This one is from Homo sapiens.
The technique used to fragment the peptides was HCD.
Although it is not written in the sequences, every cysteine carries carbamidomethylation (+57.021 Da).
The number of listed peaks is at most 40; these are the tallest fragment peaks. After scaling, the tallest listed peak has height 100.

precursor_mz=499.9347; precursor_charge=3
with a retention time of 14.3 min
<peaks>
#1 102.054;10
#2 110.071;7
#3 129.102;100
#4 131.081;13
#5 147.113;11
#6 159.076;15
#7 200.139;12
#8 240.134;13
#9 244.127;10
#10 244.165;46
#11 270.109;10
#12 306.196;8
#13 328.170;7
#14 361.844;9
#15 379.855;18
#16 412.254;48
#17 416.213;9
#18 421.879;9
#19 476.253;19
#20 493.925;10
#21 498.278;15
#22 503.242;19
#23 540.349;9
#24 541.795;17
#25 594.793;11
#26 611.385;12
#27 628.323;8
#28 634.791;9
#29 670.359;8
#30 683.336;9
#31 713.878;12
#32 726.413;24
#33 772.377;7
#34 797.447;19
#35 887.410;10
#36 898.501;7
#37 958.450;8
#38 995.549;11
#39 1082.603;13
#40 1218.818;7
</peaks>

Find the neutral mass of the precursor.
1496.782 Da, from (m/z − 1.00728) × 3.

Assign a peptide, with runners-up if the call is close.
ASEKSPTADAKPAPK
P(correct): 0.99

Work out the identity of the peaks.
147.113 -> y1 +K, 244.165 -> y2 +P, 412.254 -> y4 +PA, 540.349 -> y5 +K, 611.385 -> y6 +A, 306.196 -> y6 2+, 726.413 -> y7 +D, 797.447 -> y8 +A, 898.501 -> y9 +T, 995.549 -> y10 +P, 498.278 -> y10 2+, 541.795 -> y11 2+ +S, 670.359 -> y13 2+ +EK, 713.878 -> y14 2+ +S, 476.253 -> y14 3+, 159.076 -> b2 +AS, 416.213 -> b4 +EK, 503.242 -> b5 +S, 772.377 -> b8 +PTA, 887.410 -> b9 +D, 958.450 -> b10 +A, 129.102 -> y1-H2O, 270.109 -> b3-H2O, 683.336 -> b7-H2O, 131.081 -> a2, 493.925 -> p-H2O 3+, 200.139 -> internal AK, 102.054 -> imm. E